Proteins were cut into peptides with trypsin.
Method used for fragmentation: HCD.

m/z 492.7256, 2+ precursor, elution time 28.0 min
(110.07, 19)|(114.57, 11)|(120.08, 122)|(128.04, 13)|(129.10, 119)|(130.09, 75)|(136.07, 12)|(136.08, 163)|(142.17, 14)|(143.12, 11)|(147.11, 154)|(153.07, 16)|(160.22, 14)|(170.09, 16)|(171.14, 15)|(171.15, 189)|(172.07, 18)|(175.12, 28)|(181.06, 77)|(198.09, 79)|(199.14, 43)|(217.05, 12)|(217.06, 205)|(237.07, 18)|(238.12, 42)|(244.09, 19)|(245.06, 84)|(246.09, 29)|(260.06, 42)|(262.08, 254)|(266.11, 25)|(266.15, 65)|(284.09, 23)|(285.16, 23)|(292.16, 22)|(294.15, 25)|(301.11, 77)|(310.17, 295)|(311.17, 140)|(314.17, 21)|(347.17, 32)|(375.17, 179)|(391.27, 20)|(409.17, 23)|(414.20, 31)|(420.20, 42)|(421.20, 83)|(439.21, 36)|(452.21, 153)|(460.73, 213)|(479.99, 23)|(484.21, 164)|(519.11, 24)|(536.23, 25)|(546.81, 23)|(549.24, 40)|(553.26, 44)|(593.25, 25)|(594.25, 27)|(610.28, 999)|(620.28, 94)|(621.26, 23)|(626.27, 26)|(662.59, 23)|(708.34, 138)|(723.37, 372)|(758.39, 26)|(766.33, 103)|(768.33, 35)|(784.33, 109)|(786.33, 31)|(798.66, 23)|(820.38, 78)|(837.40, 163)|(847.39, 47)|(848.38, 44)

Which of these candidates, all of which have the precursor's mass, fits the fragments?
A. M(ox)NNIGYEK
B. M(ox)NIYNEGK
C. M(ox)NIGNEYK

Answer: C
Matching b and y ions: 5 for A, 6 for B and 9 for C.

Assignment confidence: very strong, 99%
Marked peaks:
610.28  y5
723.37  y6
310.17  y2
262.08  b2
460.73  p-64^2
375.17  b3
484.21  p-17^2
837.40  y7
136.08  immonium Y
147.11  y1
311.17  b3-64
129.10  y1-18
245.06  b2-17
421.20  y3-18
198.09  b2-64
820.38  y7-17
301.11  int. GNE
130.09  y1-17
553.26  y4
439.21  y3
347.17  a3
414.20  int. IGNE
593.25  y5-17
536.23  y4-17
285.16  int. NIG
292.16  y2-18
244.09  int. NE
172.07  int. GN